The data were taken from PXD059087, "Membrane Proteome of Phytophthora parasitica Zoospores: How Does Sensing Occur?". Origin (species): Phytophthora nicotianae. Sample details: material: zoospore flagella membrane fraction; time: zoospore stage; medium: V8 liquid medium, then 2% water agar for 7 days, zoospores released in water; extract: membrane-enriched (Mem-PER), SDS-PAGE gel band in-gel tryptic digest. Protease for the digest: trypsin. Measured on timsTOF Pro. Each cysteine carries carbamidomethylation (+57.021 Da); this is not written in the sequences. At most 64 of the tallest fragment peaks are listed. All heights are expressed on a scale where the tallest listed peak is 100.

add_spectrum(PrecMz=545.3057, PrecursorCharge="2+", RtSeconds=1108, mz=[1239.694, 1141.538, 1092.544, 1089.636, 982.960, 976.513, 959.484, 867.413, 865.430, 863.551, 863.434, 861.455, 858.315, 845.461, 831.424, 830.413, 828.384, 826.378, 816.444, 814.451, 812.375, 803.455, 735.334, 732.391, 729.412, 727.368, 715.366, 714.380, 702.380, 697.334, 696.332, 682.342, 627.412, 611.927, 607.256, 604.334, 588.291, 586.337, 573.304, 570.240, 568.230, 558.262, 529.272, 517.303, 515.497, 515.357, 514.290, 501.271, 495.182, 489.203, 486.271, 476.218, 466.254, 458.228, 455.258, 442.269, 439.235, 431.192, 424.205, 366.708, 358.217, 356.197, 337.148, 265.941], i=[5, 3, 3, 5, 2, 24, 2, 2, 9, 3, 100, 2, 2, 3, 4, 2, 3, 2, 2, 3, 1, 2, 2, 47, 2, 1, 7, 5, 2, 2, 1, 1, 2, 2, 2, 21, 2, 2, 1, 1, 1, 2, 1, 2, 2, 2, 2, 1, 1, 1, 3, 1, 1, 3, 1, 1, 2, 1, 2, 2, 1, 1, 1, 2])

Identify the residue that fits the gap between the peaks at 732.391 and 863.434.
The residue mass of methionine (M) is 131.040, which matches the gap of 131.043.

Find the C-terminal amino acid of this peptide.
Lysine (K)

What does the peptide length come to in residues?
The peptide is 9 residues long.

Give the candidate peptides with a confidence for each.
LLMQSQLEK
Confidence in the match: very strong

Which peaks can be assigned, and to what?
517.30 is y4; 604.33 is y5; 732.39 is y6; 863.43 is y7; 976.51 is y8; 358.22 is b3; 486.27 is b4; 573.30 is b5; 814.45 is b7; 714.38 is y6-H2O; 715.37 is y6-NH3; 959.48 is y8-NH3; 458.23 is internal SQLE

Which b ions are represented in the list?
b3, b4, b5 and b7.

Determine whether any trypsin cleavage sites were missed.
None were missed.

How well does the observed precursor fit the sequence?
Taking 545.3023 as the calculated m/z, the error equals +6.3 ppm.